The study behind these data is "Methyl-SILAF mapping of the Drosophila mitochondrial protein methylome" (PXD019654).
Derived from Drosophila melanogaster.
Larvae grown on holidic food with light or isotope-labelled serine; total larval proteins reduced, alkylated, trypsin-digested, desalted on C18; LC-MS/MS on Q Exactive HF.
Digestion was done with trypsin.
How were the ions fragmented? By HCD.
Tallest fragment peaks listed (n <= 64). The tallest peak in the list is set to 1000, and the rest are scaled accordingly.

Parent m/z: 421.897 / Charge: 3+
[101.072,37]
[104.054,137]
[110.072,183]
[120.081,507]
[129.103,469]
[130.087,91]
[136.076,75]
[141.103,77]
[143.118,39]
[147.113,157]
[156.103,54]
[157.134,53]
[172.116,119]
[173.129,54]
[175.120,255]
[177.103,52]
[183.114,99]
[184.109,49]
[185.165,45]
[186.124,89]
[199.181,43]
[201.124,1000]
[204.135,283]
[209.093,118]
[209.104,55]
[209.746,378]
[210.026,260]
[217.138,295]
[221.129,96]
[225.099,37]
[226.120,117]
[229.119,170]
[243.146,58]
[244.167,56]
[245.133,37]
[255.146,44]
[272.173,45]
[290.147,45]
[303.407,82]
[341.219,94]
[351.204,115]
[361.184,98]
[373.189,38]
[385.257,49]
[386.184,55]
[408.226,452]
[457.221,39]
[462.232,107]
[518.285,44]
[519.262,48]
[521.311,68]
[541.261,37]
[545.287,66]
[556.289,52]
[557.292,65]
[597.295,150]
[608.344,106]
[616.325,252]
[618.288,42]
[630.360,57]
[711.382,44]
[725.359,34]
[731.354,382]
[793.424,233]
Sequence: DLNKGQSIGFGK [99%]
Modified residues: none; Elemental formula: C55H90N16O18; Intensity explained: 45%; Species: Drosophila melanogaster; Neutral mass: 1262.669 Da
Assignments: 101.072: imm Q | 120.081: imm F | 129.103: y1-H2O | 130.087: y1-NH3 | 147.113: y1 | 186.124: y2-H2O | 201.124: a2 | 204.135: y2 | 229.119: b2 | 351.204: y3 | 408.226: y4 | 518.285: y10^2 | 521.311: y5 | 608.344: y6 | 725.359: b7-H2O | 793.424: y8